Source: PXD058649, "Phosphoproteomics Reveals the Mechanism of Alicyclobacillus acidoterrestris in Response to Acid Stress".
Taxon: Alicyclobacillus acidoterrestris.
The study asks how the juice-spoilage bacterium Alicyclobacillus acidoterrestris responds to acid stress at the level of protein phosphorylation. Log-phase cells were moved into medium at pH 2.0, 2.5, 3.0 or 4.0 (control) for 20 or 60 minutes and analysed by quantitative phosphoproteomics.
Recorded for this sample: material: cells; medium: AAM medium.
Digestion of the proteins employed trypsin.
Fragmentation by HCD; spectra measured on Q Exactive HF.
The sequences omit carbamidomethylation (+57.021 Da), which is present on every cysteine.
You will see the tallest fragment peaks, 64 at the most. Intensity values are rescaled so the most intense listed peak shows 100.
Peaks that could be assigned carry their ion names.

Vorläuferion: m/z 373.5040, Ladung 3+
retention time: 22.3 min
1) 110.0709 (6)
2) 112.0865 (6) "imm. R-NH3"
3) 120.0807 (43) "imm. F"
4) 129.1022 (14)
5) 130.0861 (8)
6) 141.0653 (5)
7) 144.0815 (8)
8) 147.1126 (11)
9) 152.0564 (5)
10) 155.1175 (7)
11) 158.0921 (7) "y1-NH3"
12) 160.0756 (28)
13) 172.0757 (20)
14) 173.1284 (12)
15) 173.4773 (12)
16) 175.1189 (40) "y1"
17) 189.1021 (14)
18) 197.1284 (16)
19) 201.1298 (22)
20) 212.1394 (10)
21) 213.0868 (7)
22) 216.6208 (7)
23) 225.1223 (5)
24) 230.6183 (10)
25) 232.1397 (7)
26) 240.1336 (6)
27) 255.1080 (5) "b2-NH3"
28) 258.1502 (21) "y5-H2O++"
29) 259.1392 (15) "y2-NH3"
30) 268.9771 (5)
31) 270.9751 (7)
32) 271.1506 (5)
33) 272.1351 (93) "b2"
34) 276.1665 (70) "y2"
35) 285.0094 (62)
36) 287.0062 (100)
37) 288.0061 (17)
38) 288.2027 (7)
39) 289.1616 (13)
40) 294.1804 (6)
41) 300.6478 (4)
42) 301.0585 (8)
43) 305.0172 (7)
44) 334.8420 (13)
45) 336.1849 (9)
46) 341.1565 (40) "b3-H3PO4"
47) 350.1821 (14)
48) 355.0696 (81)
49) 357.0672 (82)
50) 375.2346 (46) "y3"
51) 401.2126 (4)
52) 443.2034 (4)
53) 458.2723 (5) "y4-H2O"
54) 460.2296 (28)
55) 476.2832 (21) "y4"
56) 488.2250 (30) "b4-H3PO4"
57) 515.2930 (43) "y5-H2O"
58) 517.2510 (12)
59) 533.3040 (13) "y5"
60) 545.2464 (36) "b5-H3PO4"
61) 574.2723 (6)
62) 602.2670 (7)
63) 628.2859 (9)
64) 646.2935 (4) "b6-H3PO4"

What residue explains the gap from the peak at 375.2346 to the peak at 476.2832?
The gap amounts to 101.0486; the matching residue is threonine (T) at residue mass 101.0477.

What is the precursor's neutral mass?
1117.490 Da, i.e. (m/z − 1.00728) × 3.

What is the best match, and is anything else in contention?
RDS(ph)FGTVTR (99%)

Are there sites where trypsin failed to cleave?
Missed after R1; count 1.

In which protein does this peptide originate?
Glutamate dehydrogenase (K1I37_11855, A0A9E6ZUS2), residues 255 to 263.

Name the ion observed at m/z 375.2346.
The peak at m/z 375.2346 comes from y3, that is, the last 3 residues (VTR), charge 1+.